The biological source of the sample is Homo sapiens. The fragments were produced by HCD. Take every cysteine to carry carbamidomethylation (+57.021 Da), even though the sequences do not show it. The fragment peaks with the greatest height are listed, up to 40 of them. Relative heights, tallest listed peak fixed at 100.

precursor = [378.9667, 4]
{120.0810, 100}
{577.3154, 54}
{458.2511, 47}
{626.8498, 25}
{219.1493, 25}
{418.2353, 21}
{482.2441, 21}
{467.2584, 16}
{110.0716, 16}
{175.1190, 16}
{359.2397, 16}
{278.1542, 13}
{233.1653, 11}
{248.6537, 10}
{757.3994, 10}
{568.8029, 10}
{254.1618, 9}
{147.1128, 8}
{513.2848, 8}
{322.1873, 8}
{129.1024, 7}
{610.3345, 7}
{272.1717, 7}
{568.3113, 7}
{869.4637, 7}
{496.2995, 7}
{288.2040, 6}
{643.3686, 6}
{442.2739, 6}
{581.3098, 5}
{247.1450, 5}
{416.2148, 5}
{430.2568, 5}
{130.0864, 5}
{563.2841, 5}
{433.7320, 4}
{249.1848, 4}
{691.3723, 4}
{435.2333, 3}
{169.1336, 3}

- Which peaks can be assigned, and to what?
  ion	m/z
y1 +R	175.1190
y2 +L	288.2040
y3 +A	359.2397
y4 +H	496.2995
y4++	248.6537
y5 +F	643.3686
y5++	322.1873
y7 +PE	869.4637
y7++	435.2333
y8++ +R	513.2848
y9++ +Q	577.3154
y10++ +V	626.8498
y10+++	418.2353
y11+++ +F	467.2584
y9-H2O++	568.3113
y11-H2O++	691.3723
b9-H2O++	568.8029
a2	233.1653
int(FV-CO)	219.1493
int(FV)	247.1450
int(RP)	254.1618
immonium H	110.0716
immonium F	120.0810

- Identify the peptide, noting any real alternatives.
  LFVQRPEFHALR - 99%

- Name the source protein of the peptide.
  Aminoacylase-1 (ACY1, Q03154), residues 157 to 168.

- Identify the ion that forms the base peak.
  Ion immonium F is the peak at m/z 120.0810: the immonium ion of phenylalanine.